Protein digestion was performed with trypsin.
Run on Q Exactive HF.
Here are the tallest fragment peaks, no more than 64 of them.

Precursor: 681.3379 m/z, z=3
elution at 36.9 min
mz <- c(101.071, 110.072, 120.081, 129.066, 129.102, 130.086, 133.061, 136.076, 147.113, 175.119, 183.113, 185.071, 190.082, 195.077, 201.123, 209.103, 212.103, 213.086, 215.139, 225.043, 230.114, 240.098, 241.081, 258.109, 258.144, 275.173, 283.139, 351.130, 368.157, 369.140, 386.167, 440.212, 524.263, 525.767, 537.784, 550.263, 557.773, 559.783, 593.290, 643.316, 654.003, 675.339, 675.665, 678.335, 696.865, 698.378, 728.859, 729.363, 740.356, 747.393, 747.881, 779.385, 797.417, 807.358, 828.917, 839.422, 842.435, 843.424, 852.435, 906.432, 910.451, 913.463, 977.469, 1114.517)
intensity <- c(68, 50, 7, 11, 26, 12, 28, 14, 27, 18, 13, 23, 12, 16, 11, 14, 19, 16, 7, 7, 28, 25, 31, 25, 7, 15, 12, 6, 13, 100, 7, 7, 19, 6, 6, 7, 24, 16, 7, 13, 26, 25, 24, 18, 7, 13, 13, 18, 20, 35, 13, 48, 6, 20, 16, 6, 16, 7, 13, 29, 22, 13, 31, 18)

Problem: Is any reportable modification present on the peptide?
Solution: Yes - oxidation on M16.

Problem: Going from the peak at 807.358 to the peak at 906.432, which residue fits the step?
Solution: The observed gap, 99.074, agrees with the residue mass of valine (V), 99.068.

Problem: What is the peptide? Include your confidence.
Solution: QEQVTTAVAHAVEQQM[Oxidation]QK - confident, 99%

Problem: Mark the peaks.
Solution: b3-NH3 at 369.140 | a1 at 101.071 | Imm-H at 110.072 | y14++ at 779.385 | b2-NH3 at 241.081 | y8 at 977.469 | y7 at 906.432 | a2 at 230.114 | y1 at 147.113 | y1-H2O at 129.102 | b2-H2O at 240.098 | p-H2O+++ at 675.339 | b2 at 258.109 | y9++ at 557.773 | p-NH3+++ at 675.665 | b9-H2O at 910.451 | b7-H2O at 740.356 | y6 at 807.358 | b10-H2O++ at 524.263 | y5 at 678.335 | y9 at 1114.517 | y13++ iso1 at 729.363 | y15++ at 828.917 | y7-CH4SO at 842.435 | b11-H2O++ at 559.783 | y2 at 275.173 | internal AH at 209.103 | y13++ at 728.859 | internal VT-H2O at 183.113 | b3-H2O at 368.157 | y1-NH3 at 130.086 | internal VT at 201.123 | y13-CH4SO++ at 696.865 | y10++ at 593.290 | y2-NH3 at 258.144 | y4 at 550.263 | b3 at 386.167 | y9-CH4SO++ at 525.767 | b8-H2O at 839.422

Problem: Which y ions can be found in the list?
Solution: y1, y2, y4, y5, y6, y7, y8, y9, y10, y13, y14 and y15.

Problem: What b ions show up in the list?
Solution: b2 and b3.

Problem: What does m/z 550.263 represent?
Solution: mz=550.263; ion=y4; description=the last 4 residues (QMQK), charge 1+

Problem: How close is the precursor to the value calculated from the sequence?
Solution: The expected m/z is 681.3372, making the error +1.0 ppm.